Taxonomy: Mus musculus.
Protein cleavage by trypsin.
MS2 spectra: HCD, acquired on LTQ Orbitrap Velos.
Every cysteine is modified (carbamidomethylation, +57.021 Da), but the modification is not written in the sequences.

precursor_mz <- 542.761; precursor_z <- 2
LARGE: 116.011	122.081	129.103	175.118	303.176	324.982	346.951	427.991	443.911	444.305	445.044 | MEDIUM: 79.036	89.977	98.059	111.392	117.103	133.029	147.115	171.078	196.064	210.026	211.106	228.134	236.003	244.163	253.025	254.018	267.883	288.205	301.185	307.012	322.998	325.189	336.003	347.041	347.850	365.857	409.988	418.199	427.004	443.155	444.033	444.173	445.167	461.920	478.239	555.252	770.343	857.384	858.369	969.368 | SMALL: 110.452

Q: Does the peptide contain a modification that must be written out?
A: No reportable modification.

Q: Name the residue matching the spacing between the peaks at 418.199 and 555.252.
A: Delta = 137.053; match: histidine (H) (residue mass 137.059).

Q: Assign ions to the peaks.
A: y1 (175.118); b2-17 (211.106); b2 (228.134); y2 (303.176); y3 (418.199); y4 (555.252); y7 (770.343); y8 (857.384)

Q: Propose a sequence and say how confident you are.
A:
1. VQSSGAHDQR, probability 0.99

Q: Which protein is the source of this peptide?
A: Regulator of G-protein signaling 14 (Rgs14, P97492), residues 510 to 519.

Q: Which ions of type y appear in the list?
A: y1, y2, y3, y4, y7 and y8.

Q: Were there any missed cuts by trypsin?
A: No.